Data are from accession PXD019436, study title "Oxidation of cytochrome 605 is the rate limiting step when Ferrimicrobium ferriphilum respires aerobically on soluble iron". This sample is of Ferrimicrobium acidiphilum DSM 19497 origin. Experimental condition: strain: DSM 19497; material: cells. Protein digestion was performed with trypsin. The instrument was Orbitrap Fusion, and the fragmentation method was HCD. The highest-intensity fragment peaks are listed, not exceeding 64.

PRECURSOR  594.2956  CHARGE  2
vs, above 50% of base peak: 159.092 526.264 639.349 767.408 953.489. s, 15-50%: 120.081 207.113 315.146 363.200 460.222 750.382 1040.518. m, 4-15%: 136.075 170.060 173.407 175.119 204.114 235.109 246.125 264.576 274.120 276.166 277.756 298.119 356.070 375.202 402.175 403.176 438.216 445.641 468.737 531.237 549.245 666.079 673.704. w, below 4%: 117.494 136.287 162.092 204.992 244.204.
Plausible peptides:
1. FSWQLYSTR - 0.99
Elemental formula: C56H78N14O15
Calculated monoisotopic mass: 1186.5771 Da
Mass error: -0.4 ppm
Cleavages seen: 8 of 8
Organism: Ferrimicrobium acidiphilum
Residues whose order the peaks leave open: none
Peak assignments: 639.349 (y5), 767.408 (y6), 526.264 (y4), 159.092 (W immonium), 953.489 (y7), 1040.518 (y8), 120.081 (F immonium), 750.382 (y6-NH3), 363.200 (y3), 207.113 (a2), 315.146 (int. WQ), 403.176 (b3-H2O), 468.737 (y7-NH3 2+), 235.109 (b2), 375.202 (y6-H2O 2+), 136.075 (Y immonium), 175.119 (y1), 246.125 (int. SW-CO), 549.245 (b4), 276.166 (y2), 274.120 (int. SW), 402.175 (int. SWQ), 531.237 (b4-H2O)